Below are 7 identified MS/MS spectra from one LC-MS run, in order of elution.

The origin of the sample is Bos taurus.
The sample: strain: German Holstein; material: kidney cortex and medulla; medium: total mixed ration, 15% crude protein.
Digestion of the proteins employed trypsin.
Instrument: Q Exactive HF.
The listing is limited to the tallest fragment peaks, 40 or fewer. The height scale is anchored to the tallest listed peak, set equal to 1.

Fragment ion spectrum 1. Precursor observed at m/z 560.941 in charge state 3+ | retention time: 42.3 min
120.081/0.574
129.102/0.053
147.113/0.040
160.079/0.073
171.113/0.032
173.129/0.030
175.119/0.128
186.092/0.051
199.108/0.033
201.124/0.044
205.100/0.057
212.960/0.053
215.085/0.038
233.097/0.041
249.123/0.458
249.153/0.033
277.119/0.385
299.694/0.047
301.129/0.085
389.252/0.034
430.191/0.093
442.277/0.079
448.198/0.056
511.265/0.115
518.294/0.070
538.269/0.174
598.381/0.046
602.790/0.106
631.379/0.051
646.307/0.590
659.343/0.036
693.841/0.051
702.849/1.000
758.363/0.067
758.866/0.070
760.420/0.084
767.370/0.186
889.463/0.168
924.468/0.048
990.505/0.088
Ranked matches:
1. FELSESC[Propionamide]SERPGLR (high, 99%)
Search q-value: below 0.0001 | Neutral mass: 1679.801 Da
Identified fragments: 175.119 is y1 | 442.277 is y4 | 598.381 is y5 | 299.694 is y5++ | 538.269 is y9++ | 602.790 is y10++ | 646.307 is y11++ | 702.849 is y12++ | 767.370 is y13++ | 277.119 is b2 | 693.841 is y12-H2O++ | 758.363 is y13-H2O++ | 249.123 is a2 | 171.113 is int GL | 173.129 is int LS-CO | 201.124 is int LS | 120.081 is immonium F | 758.866 is y13-H2O++ isotope

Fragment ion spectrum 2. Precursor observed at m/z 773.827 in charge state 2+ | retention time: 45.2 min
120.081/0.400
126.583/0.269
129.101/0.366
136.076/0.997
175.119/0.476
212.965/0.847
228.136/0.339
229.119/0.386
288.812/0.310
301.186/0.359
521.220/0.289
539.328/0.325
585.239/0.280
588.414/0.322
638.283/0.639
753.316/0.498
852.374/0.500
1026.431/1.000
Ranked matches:
1. LDYEC[Propionamide]VDGYENR (high, 99%)
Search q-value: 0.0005 | Neutral mass: 1545.639 Da
Identified fragments: 175.119 is y1 | 638.283 is y5 | 753.316 is y6 | 852.374 is y7 | 1026.431 is y8 | 229.119 is b2 | 521.220 is b4 | 136.076 is immonium Y

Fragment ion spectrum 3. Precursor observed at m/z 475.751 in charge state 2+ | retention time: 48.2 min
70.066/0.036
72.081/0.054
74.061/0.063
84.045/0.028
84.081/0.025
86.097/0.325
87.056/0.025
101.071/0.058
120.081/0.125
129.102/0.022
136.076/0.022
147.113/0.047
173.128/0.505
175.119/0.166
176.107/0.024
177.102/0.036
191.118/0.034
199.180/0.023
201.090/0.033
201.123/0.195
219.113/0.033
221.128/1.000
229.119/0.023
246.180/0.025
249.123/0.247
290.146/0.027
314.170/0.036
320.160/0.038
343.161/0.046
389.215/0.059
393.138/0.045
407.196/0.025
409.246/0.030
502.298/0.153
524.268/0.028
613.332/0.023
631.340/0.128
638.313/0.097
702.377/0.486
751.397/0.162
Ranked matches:
1. TFAELVDR (high, 99%)
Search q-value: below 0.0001 | Neutral mass: 949.487 Da
Identified fragments: 175.119 is y1 | 290.146 is y2 | 389.215 is y3 | 502.298 is y4 | 631.340 is y5 | 702.377 is y6 | 249.123 is b2 | 320.160 is b3 | 613.332 is y5-H2O | 74.061 is a1 | 221.128 is a2 | 191.118 is int FA-CO | 219.113 is int FA | 314.170 is int AEL | 72.081 is immonium V | 84.045 is immonium E-H2O | 86.097 is immonium L/I | 120.081 is immonium F

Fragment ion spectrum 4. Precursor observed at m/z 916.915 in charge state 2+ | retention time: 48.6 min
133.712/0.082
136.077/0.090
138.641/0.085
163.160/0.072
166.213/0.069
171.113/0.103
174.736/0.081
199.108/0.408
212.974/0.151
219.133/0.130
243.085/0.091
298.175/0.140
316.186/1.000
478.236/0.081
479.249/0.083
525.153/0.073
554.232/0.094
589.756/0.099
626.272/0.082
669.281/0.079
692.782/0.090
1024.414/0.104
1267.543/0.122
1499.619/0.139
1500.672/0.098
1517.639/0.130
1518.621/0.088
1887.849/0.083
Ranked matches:
1. DQNNHC[Propionamide]GIATAASYPTV (fairly high, 90%)
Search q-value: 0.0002 | Neutral mass: 1831.815 Da
Identified fragments: 219.133 is y2 | 316.186 is y3 | 479.249 is y4 | 1024.414 is b9 | 1267.543 is b12 | 1517.639 is b14 | 298.175 is y3-H2O | 554.232 is b10-H2O++ | 589.756 is b11-H2O++ | 669.281 is b13-NH3++ | 1499.619 is b14-H2O | 171.113 is int GI | 199.108 is int PT | 136.077 is immonium Y

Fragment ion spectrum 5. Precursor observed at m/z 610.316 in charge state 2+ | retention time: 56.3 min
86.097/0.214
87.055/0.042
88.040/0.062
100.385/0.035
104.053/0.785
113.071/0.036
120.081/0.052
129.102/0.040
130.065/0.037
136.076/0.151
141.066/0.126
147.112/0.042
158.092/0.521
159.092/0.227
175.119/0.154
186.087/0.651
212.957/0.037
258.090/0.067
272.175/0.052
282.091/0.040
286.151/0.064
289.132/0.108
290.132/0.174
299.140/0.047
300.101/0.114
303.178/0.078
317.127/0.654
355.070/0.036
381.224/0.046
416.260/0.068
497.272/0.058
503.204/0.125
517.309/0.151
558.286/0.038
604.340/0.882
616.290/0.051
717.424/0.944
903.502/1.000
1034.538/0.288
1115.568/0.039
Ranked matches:
1. NAMWLSTIQR (high, 99%)
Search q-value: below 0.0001 | Neutral mass: 1218.617 Da
Identified fragments: 175.119 is y1 | 303.178 is y2 | 416.260 is y3 | 517.309 is y4 | 604.340 is y5 | 717.424 is y6 | 903.502 is y7 | 1034.538 is y8 | 186.087 is b2 | 317.127 is b3 | 503.204 is b4 | 616.290 is b5 | 286.151 is y2-NH3 | 300.101 is b3-NH3 | 87.055 is a1 | 158.092 is a2 | 289.132 is a3 | 86.097 is immonium L/I | 104.053 is immonium M | 159.092 is immonium W

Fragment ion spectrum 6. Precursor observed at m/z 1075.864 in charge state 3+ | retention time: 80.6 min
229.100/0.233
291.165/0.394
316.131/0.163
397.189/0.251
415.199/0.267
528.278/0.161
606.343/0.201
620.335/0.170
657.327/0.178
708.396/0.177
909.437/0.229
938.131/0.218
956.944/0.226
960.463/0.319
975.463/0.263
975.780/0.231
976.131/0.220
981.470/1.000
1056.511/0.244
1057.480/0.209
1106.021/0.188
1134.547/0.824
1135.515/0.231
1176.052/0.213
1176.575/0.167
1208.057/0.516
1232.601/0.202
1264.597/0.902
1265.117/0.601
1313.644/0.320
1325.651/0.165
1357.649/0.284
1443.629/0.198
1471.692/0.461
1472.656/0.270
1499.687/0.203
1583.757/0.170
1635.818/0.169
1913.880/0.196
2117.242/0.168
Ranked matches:
1. LGIPMSVLM[Oxidation]GANIANEVADEKFC[Propionamide]ETTIGSK (fairly high, 90%)
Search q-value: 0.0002 | Neutral mass: 3224.570 Da
Identified fragments: 291.165 is y3 | 606.343 is y6 | 909.437 is y8 | 1056.511 is y9 | 1313.644 is y11 | 657.327 is y11++ | 1499.687 is y13 | 956.944 is y17++ | 1106.021 is y20++ | 1134.547 is y21++ | 1208.057 is y22++ | 1264.597 is y23++ | 1357.649 is y25++ | 1471.692 is y27++ | 981.470 is y27+++ | 1176.052 is y22-CH4SO++ | 1232.601 is y23-CH4SO++ | 1325.651 is y25-CH4SO++ | 229.100 is int PM | 316.131 is int PMS | 415.199 is int PMSV

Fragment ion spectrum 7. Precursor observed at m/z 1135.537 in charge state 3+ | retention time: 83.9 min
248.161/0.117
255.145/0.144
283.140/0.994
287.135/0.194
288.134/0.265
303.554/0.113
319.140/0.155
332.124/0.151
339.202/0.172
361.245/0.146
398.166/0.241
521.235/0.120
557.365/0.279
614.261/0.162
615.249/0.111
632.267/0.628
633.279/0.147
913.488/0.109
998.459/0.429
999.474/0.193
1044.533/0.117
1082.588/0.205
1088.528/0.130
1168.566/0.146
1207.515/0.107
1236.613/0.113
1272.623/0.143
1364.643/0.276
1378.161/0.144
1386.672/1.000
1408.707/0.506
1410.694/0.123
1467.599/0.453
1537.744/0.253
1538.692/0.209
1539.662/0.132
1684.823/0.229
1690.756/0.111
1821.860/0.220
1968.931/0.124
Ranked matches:
1. FSDPGQPMSFVLEFHFEPNDYFTNPVLTK as its M+1 isotope (fairly high, 90%)
Neutral mass: 3403.589 Da (M+1 peak)
Identified fragments: 248.161 is y2 | 361.245 is y3 | 557.365 is y5 | 1082.588 is y9 | 1408.707 is y12 | 1537.744 is y13 | 1684.823 is y14 | 1821.860 is y15 | 1968.931 is y16 | 1272.623 is y21++ | 1386.672 is y23++ | 632.267 is b6 | 998.459 is b17++ | 1378.161 is y23-NH3++ | 332.124 is b3-H2O | 614.261 is b6-H2O | 283.140 is int PGQ | 398.166 is int DPGQ